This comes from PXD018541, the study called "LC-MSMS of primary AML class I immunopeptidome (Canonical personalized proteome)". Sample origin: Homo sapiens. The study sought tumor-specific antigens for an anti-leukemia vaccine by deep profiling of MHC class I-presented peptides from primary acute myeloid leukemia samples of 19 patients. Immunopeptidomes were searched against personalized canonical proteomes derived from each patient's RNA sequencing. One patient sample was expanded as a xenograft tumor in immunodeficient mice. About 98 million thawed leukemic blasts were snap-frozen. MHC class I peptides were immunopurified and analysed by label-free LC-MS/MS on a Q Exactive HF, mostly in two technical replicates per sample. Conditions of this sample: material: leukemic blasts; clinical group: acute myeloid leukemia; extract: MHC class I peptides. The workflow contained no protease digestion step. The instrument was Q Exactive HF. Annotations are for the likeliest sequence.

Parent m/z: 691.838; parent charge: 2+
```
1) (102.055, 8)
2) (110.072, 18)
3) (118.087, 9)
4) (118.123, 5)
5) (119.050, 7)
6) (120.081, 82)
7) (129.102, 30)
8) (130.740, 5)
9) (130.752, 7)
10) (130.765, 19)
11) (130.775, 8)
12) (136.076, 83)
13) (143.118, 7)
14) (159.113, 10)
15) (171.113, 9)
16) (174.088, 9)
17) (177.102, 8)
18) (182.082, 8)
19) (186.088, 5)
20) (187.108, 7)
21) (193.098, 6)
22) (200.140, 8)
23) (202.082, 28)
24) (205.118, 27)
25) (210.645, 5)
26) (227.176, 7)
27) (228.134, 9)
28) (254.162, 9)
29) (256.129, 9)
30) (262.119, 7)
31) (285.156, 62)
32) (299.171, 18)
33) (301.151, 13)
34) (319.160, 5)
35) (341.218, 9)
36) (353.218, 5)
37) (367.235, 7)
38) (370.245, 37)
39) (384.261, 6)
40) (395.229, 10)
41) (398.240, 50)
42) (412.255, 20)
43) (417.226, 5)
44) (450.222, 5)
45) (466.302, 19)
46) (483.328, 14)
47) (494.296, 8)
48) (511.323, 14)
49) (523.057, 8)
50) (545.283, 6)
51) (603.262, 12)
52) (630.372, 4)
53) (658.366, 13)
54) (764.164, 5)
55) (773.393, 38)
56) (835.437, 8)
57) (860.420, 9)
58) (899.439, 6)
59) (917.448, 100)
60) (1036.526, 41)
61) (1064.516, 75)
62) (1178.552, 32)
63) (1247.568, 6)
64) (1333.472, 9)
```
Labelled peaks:
| m/z | ion |
|---|---|
| 118.087 | y1 +V |
| 205.118 | y2 +S |
| 319.160 | y3 +N |
| 254.162 | b2 +RP |
| 417.226 | b3 +Y |
| 545.283 | b5 +GA |
| 658.366 | b6 +L |
| 773.393 | b7 +D |
| 860.420 | b8 +S |
| 917.448 | b9 +G |
| 1064.516 | b10 +F |
| 1178.552 | b11 +N |
| 187.108 | y2-H2O |
| 301.151 | y3-H2O |
| 899.439 | b9-H2O |
| 450.222 | b9-H2O(2+) |
| 1247.568 | b12-H2O |
| 630.372 | a6 |
| 1036.526 | a10 |
| 174.088 | internal-NS-CO |
| 202.082 | internal-NS |
| 262.119 | internal-FN |
| 120.081 | immonium F |
| 136.076 | immonium Y |
Proposed peptide: RPYGALDSGFNSV (0.99)
Modified residues: none; Formula: C61H91N17O20; Calculated mass: 1381.6626 Da; Intensity explained: 54%; Cleavages seen: 10 of 12; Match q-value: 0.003; Protein match: DISP complex protein LRCH3 (LRCH3, Q96II8); Taxon: Homo sapiens; Precursor neutral mass: 1381.661 Da